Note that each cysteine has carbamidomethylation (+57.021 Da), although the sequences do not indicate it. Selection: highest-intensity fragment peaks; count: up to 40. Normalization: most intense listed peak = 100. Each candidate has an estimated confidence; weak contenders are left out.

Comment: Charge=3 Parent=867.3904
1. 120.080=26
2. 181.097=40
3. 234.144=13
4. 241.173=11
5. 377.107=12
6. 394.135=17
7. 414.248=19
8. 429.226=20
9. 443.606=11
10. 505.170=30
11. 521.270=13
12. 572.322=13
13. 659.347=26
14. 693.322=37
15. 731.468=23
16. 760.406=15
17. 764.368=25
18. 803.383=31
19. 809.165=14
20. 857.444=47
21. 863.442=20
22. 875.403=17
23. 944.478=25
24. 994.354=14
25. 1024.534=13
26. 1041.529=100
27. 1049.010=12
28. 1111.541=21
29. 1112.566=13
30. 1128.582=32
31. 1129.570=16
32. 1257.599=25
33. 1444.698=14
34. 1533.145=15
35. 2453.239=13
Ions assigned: {"414.25": "y4", "572.32": "y6 +SA", "659.35": "y7 +S", "760.41": "y8 +T", "857.44": "y9 +P", "429.23": "y9++", "944.48": "y10 +S", "1041.53": "y11 +P", "521.27": "y11++", "1128.58": "y12 +S", "1257.60": "y13 +E", "377.11": "b3 +DM(+15.99)N", "505.17": "b4 +Q", "1111.54": "y12-NH3", "120.08": "imm. F"}
Rank 1: DM(+15.99)NQPSSSFFSVESPSPTSSAPAAR
Estimated confidence: 0.90
Next best: none found
Elemental formula: C109H166N30O42S; Mass error: -0.1 ppm; Explained intensity: 53%; Bonds covered: 11 of 24; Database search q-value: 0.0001; Precursor neutral mass: 2599.149 Da

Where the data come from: Sample origin: Rattus norvegicus. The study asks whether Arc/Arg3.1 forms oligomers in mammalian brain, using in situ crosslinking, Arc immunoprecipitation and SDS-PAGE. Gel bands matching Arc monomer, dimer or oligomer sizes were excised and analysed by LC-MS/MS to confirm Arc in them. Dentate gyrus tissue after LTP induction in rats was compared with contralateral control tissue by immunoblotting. The sample was digested using trypsin. The mass spectrometer used was Orbitrap Exploris 480, with HCD as the fragmentation method.